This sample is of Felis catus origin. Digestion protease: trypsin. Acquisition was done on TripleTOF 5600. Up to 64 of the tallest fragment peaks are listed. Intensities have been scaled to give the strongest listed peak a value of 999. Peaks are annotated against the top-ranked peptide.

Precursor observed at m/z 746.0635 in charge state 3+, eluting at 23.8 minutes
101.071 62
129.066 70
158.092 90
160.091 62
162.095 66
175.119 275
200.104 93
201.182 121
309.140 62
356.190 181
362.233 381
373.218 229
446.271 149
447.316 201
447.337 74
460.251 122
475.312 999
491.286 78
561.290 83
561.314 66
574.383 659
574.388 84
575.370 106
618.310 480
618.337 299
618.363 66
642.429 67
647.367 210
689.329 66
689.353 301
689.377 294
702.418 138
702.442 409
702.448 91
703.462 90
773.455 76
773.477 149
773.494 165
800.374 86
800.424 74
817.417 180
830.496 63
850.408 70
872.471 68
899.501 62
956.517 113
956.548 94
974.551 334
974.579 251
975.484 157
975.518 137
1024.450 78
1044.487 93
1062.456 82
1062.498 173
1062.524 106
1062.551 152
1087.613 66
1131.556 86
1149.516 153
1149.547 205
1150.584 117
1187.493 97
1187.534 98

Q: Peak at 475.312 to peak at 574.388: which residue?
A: The residue matching the gap of 99.076 is valine (V), residue mass 99.068.

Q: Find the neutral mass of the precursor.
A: Using (m/z − 1.00728) × 3, the mass is 2235.169 Da.

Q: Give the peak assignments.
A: 175.119 = y1 +R, 373.218 = y3 +PT, 460.251 = y4 +S, 561.290 = y5 +T, 618.310 = y6 +G, 689.353 = y7 +A, 817.417 = y8 +Q, 975.484 = y10 +GT, 1062.524 = y11 +S, 1149.547 = y12 +S, 362.233 = b1 +(+304.21)-G, 475.312 = b2 +L, 574.388 = b3 +V, 702.448 = b4 +Q, 773.477 = b5 +A, 830.496 = b6 +G, 974.551 = b8 +SG, 158.092 = y1-17, 356.190 = y3-17, 800.374 = y8-17, 1044.487 = y11-18, 1131.556 = y12-18, 956.548 = b8-18, 447.316 = a2, 129.066 = int(AG), 200.104 = int(QA), 101.071 = immonium Q

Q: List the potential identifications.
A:
1. (+304.21)-GLVQAGSGLSSGTQAGTSPTR, very high

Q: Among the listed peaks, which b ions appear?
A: b1, b2, b3, b4, b5, b6 and b8.

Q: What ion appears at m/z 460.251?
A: m/z 460.251 = y4; the last 4 residues (SPTR), charge 1+.

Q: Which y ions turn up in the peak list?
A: y1, y3, y4, y5, y6, y7, y8, y10, y11 and y12.

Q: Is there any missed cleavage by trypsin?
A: It has none.